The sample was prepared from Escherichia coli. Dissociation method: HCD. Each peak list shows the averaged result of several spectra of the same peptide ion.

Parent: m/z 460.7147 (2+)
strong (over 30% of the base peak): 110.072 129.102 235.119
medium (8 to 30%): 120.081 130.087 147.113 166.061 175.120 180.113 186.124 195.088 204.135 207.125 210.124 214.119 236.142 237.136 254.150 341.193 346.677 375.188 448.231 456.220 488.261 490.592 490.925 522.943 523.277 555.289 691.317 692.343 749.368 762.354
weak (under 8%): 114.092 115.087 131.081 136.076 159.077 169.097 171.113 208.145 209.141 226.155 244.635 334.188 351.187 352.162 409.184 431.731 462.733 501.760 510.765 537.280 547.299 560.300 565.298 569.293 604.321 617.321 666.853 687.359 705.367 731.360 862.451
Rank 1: ASANESWR 90%
Modified residues: none | Molecular formula: C38H57N13O14 | Intensity explained: 8% | Backbone bonds with an ion: 4 of 7
Marked peaks: 131.081 [a2]; 159.077 [b2]; 175.120 [y1]; 448.231 [y3]; 691.317 [y5]; 762.354 [y6]